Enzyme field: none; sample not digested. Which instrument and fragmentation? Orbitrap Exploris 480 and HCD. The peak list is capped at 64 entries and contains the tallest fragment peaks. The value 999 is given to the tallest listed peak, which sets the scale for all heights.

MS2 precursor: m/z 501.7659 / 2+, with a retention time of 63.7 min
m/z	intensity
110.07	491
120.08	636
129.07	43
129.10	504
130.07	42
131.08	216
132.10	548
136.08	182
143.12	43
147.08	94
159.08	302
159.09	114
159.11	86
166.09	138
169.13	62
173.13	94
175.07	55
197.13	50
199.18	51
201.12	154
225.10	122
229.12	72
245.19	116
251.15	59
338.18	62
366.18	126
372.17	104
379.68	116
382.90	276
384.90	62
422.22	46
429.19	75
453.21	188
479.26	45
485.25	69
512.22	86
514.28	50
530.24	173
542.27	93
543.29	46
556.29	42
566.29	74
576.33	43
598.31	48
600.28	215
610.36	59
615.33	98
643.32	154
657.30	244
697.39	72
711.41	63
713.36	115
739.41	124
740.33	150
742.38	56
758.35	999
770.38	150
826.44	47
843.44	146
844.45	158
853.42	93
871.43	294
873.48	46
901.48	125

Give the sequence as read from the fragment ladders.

The neutral mass calculated from the precursor m/z 501.7659 and charge 2+ is 1001.517 Da.

y series, C-terminal residue first, counted from water plus a proton (19.018):
y1 132.10: +113.08 = L/I
y2 245.19: +113.09 = L/I
y? 610.36: +365.17 = a gap of unknown composition
y? 697.39: +87.03 = S
y? 901.48: +204.09 = tentatively F + G, order unknown
MH+ minus the last y ion: 101.04 = T

Stepping through the b ions from the N-terminus, beginning from a proton (1.007):
b2 159.08: +158.07 = tentatively A + S, or G + T, order unknown
b? 530.24: +371.16 = a gap of unknown composition
b? 643.32: +113.08 = L/I
b? 758.35: +115.03 = D
b? 871.43: +113.08 = L/I
The whole peptide (MH+ - H2O) lies 113.08 above the last b ion, matching L/I

From b 159.08, y 901.48 and the neutral mass: 57.03 = G
From b 159.08, y 697.39 and the neutral mass: 147.06 = F
From b 530.24, y 610.36 and the neutral mass: 137.07 = H

The sequence assigned to this spectrum is TGFSHIDLI, and its computed mass is 1001.518 Da. These steps cannot tell L from I.

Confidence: 0.99
Assigned peaks: 758.35 -> b7; 120.08 -> imm. F; 132.10 -> y1; 110.07 -> imm. H; 159.08 -> b2; 871.43 -> b8; 131.08 -> a2; 453.21 -> int(SHID); 530.24 -> b5; 643.32 -> b6; 201.12 -> int(ID-CO); 740.33 -> b7-H2O; 843.44 -> a8; 366.18 -> int(HID); 901.48 -> y8; 225.10 -> int(SH); 245.19 -> y2; 379.68 -> b7 2+; 372.17 -> int(FSH); 615.33 -> a6; 853.42 -> b8-H2O; 512.22 -> b5-H2O; 429.19 -> int(GFSH); 229.12 -> int(ID); 697.39 -> y6; 485.25 -> int(FSHI); 338.18 -> int(SHI); 610.36 -> y5; 251.15 -> int(HI); 826.44 -> y7-H2O; 479.26 -> int(HIDL)